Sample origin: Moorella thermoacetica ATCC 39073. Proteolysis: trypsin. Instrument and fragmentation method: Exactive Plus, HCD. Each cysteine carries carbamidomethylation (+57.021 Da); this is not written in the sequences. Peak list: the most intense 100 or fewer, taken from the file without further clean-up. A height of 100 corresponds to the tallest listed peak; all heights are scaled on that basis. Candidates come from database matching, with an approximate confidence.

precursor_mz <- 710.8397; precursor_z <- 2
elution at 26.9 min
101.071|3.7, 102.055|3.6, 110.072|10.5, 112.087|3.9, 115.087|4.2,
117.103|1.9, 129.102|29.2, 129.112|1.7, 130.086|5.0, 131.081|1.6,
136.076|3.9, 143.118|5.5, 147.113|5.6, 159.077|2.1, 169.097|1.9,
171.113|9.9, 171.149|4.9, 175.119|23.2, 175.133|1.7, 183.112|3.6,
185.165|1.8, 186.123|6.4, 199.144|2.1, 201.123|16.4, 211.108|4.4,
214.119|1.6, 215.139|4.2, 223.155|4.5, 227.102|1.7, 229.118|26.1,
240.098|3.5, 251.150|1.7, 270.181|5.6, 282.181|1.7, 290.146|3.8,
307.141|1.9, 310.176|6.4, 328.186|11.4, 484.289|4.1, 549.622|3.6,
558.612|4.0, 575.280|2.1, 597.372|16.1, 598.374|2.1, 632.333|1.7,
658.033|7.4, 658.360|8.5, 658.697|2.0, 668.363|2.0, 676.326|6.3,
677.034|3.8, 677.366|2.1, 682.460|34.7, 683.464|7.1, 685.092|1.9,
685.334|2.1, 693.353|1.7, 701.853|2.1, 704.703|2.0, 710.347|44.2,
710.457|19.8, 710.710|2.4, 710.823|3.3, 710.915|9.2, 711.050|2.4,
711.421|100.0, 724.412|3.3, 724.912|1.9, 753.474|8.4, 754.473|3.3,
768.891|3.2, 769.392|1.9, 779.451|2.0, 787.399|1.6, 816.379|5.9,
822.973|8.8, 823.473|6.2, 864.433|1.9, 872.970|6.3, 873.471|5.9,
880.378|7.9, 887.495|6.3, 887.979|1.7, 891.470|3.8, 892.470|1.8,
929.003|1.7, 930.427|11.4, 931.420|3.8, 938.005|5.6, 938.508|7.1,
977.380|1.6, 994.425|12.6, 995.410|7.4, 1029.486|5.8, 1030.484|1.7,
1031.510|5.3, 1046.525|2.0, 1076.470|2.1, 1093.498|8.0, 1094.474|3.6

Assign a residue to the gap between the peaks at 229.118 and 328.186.
Gap: 99.068 | Match: valine (V) | Residue mass: 99.068

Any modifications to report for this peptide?
Yes, as follows: oxidation on M7.

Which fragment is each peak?
- 175.119: y1 +R
- 290.146: y2 +D
- 575.280: y5 +GEV
- 676.326: y6 +T
- 880.378: y8 +GM[+15.9949]
- 994.425: y9 +N
- 1093.498: y10 +V
- 229.118: b2 +EV
- 328.186: b3 +V
- 816.379: y8-CH4SO
- 930.427: y9-CH4SO
- 1076.470: y10-NH3
- 211.108: b2-H2O
- 310.176: b3-H2O
- 102.055: a1
- 201.123: a2
- 112.087: immonium R-NH3
- 129.112: immonium R

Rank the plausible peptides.
EVVVNGM[+15.9949]TGEVDR
ID confidence: 99%

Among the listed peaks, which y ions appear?
y1, y2, y5, y6, y8, y9 and y10.